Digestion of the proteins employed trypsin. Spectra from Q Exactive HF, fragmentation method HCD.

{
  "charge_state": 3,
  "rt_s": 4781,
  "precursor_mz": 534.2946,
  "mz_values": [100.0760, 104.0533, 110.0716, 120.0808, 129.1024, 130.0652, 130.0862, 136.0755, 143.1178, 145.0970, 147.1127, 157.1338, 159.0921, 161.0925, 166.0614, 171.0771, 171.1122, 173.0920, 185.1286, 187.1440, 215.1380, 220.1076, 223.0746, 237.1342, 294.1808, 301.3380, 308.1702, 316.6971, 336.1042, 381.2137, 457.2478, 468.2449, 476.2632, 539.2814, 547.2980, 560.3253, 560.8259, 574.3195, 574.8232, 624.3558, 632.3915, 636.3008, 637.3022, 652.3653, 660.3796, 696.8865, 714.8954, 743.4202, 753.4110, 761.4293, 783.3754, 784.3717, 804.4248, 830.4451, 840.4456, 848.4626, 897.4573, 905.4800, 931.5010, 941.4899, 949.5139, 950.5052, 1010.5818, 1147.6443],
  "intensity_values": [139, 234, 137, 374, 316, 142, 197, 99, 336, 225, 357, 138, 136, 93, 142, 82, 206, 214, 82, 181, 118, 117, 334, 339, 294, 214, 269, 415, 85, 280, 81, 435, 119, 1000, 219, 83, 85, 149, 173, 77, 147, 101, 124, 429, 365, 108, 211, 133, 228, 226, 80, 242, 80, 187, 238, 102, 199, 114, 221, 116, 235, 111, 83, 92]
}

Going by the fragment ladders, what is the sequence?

The 3+ precursor ion, m/z 534.2946, has neutral mass 1599.862 Da.

Series: y; read from: C-terminus; start: water plus a proton (19.018):
y1 147.1127: +128.0949 = K
y2 294.1808: +147.0681 = F
y3 381.2137: +87.0329 = S
y4 468.2449: +87.0312 = S
y5 539.2814: +71.0365 = A
y6 652.3653: +113.0839 = L/I
y7 753.4110: +101.0457 = T
y8 840.4456: +87.0346 = S
y9 941.4899: +101.0443 = T
Step from the last y ion to MH+: 659.38 = a gap, left open

The b ions, taken from the N-terminus, build up from a proton (1.007):
b2 173.0920: +172.0847 = a mass that would fit A + T
b4 476.2632: +303.1712 = a mass that would fit F + R
b5 547.2980: +71.0348 = A
b6 660.3796: +113.0816 = L/I
b7 761.4293: +101.0497 = T
b8 848.4626: +87.0333 = S
b9 949.5139: +101.0513 = T

Combined: <gap 172.0847><gap 303.1712>ALTSTLASSFK. These steps give only the mass of each gap. Mass does not tell L from I, so L stands for either.

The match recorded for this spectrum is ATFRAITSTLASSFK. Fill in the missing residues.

172.0847 = AT (calculated 172.085)
303.1712 = FR (calculated 303.170)
The whole peptide comes to 1599.862 Da, against 1599.862 measured.

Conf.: 0.99
Peaks accounted for: imm F = 120.0808 | y1-H2O+ = 129.1024 | y1-NH3+ = 130.0862 | a2+ = 145.0970 | y1+ = 147.1127 | int. AI-CO = 157.1338 | b2+ = 173.0920 | int. AI = 185.1286 | int. IT-CO = 187.1440 | int. IT = 215.1380 | y2+ = 294.1808 | y3+ = 381.2137 | y4+ = 468.2449 | b4+ = 476.2632 | y5+ = 539.2814 | b5+ = 547.2980 | a6+ = 632.3915 | y6+ = 652.3653 | b6+ = 660.3796 | y13++ = 714.8954 | b7-H2O+ = 743.4202 | y7+ = 753.4110 | b7+ = 761.4293 | b8-H2O+ = 830.4451 | y8+ = 840.4456 | b8+ = 848.4626 | b9-H2O+ = 931.5010 | y9+ = 941.4899 | b9+ = 949.5139